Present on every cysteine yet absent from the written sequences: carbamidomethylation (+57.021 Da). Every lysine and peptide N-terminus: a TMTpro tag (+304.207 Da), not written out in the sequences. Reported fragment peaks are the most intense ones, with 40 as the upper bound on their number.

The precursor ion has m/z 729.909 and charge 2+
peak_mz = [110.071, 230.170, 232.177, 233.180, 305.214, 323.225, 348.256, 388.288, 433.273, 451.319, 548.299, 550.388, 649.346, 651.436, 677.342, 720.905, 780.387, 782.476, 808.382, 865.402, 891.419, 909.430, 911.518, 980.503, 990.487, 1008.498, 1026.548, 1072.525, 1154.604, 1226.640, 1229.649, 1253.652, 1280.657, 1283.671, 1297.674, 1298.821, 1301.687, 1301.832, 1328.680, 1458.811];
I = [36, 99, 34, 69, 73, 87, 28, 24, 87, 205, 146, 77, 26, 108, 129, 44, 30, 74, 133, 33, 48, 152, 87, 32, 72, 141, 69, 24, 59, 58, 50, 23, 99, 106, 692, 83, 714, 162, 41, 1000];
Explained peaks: y1 +K (451.319); y2 +V (550.388); y3 +T (651.436); y4 +M (782.476); y5 +E (911.518); y6 +D (1026.548); b1 +Q (433.273); b2 +D (548.299); b3 +E (677.342); b4 +M (808.382); b5 +T (909.430); b6 +V (1008.498); b5-H2O (891.419); b6-H2O (990.487); a3 (649.346); a4 (780.387); a6 (980.503); parent-H2O++ (720.905); parent (1458.811); intact tag (305.214)
Proposed sequence: QDEMTVK
Probability correct: 99%
Modifications: only the fixed ones
Molecular formula: C50[13C]14H109N11[15N]4O20S
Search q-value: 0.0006
From protein: Fucose kinase (Fcsk, A0ABK0LNN2)
Protein positions: 817-823
Organism: Rattus norvegicus
Neutral mass: 1457.803 Da

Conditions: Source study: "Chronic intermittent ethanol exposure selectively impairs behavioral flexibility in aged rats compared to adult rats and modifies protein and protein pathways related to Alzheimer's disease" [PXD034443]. Sample origin: Rattus norvegicus. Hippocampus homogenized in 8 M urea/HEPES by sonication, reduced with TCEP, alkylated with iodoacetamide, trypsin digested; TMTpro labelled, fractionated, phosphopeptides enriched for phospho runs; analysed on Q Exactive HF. Sample conditions: material: hippocampus; time: aged (70 weeks old at start); tmt mix: ethanol gavage and water gavage rats; fraction: 19. Digestion: trypsin. The instrument was Q Exactive HF.